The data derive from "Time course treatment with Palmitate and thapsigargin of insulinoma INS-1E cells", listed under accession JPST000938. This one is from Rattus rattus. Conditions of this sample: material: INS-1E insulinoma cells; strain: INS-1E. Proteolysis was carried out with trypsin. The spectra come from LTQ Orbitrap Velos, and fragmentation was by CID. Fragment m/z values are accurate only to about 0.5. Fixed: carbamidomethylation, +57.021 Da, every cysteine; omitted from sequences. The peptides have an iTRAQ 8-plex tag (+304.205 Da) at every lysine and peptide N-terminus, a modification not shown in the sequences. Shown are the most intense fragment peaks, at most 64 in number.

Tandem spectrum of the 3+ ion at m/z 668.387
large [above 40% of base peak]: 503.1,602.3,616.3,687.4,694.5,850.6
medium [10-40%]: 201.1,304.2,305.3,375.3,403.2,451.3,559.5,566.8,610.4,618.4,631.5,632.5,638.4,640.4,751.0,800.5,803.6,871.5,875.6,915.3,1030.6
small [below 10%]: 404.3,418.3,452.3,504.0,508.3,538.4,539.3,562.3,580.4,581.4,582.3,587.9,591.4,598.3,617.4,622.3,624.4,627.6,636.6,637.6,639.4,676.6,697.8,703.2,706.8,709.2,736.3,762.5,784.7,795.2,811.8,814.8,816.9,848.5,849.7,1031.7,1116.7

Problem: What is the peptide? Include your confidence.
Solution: {"GSLSLLEQAIALQAER": "99%"}

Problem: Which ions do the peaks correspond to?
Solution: 304.2 (y(2)), 375.3 (y(3)), 616.3 (y(5)), 687.4 (y(6)), 800.5 (y(7)), 871.5 (y(8)), 562.3 (b(3)), 762.5 (b(5)), 875.6 (b(6)), 566.8 (b(8)(2+)), 602.3 (b(9)(2+)), 694.5 (b(11)(2+)), 751.0 (b(12)(2+)), 850.6 (b(14)(2+)), 915.3 (b(15)(2+)), 598.3 (y(5)-H2O), 631.5 (b(4)-H2O), 503.1 (b(7)(2+) or y(4)), 617.4 (y(5) isotope)

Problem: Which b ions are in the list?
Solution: b3, b5, b6, b8, b9, b11, b12, b14 and b15.

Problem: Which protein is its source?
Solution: Suppression of tumorigenicity 18 protein (St18, Q9QX27, Rattus norvegicus), residues 286 to 301.

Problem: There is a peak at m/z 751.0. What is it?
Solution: The peak at m/z 751.0 is assigned to b(12)(2+), which represents the first 12 residues (GSLSLLEQAIAL), charge 2+.